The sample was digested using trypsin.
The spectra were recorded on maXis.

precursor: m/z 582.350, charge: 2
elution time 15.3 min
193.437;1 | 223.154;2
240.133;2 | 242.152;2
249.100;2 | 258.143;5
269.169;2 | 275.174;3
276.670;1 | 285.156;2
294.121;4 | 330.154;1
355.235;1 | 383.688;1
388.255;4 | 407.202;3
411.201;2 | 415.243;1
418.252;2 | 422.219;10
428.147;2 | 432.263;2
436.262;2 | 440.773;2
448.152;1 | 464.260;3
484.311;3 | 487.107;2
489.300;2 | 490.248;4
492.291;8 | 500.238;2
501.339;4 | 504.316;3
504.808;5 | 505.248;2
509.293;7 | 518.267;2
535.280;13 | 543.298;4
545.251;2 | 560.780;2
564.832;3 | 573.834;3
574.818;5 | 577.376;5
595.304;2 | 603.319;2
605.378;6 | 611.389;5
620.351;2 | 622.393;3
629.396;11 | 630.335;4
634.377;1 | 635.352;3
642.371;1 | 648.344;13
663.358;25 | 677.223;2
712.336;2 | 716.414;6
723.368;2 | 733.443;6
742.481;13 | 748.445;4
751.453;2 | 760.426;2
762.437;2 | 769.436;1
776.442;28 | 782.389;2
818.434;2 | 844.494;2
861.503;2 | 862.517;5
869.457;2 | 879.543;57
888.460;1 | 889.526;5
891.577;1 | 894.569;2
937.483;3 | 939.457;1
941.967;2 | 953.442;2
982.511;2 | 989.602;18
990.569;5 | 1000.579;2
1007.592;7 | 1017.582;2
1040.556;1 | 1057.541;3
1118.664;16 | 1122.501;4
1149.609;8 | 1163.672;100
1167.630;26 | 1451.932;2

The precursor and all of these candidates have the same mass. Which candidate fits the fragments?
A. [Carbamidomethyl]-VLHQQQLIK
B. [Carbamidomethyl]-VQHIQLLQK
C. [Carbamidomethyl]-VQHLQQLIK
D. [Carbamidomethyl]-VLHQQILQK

Answer: B ([Carbamidomethyl]-VQHIQLLQK).

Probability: 85%
Fragment matches: 275.17 = y2 | 388.26 = y3 | 501.34 = y4 | 629.40 = y5 | 742.48 = y6 | 879.54 = y7 | 1007.59 = y8 | 285.16 = b2 | 422.22 = b3 | 663.36 = b5 | 776.44 = b6 | 889.53 = b7 | 1017.58 = b8 | 509.29 = b8^2+ | 258.14 = y2-NH3 | 484.31 = y4-NH3 | 862.52 = y7-NH3 | 990.57 = y8-NH3 | 518.27 = b4-NH3 | 436.26 = b7-H2O^2+ | 748.45 = a6 | 573.83 = p-NH3^2+ | 355.24 = internal-IQL | 492.29 = internal-HIQL